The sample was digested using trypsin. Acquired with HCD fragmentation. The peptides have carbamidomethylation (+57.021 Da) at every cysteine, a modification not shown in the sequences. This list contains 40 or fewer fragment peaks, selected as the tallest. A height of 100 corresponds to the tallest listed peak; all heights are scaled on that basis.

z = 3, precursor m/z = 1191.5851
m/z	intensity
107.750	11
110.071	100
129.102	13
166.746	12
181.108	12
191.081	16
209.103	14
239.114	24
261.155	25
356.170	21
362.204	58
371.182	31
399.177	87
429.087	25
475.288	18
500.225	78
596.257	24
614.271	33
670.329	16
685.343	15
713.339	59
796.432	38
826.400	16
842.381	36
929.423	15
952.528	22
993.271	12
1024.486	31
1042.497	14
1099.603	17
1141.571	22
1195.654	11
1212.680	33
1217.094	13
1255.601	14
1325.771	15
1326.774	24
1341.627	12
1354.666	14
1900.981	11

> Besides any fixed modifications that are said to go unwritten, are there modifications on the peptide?
Yes, this peptide carries carbamylation on the N-terminus.

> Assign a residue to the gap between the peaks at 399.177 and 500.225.
The peaks are 101.048 apart, matching threonine (T) with residue mass 101.048.

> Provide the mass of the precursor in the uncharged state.
3571.733 Da, from (m/z − 1.00728) × 3.

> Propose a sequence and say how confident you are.
[Carbamyl]-FAHTNVESLVNEYDDNGEGIILFRPSHLTNK (confidence 0.99)

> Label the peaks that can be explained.
110.071 -> Imm-H | 399.177 -> b3 | 500.225 -> b4 | 713.339 -> b6 | 362.204 -> y3 | 796.432 -> y7 | 842.381 -> b7 | 1212.680 -> y10 | 614.271 -> b5 | 1024.486 -> b9-18 | 371.182 -> a3 | 261.155 -> y2 | 1326.774 -> y11+i | 596.257 -> b5-18 | 239.114 -> internal-HT | 1141.571 -> b10 | 952.528 -> y8 | 475.288 -> y4 | 1099.603 -> y9 | 191.081 -> b1 | 1325.771 -> y11 | 685.343 -> a6 | 929.423 -> b8 | 1255.601 -> b11 | 209.103 -> internal-AH | 1042.497 -> b9 | 129.102 -> y1-18 | 181.108 -> internal-AH-28 | 1195.654 -> y10-17

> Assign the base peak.
The peak at m/z 110.071 is assigned to Imm-H, which represents the immonium ion of histidine.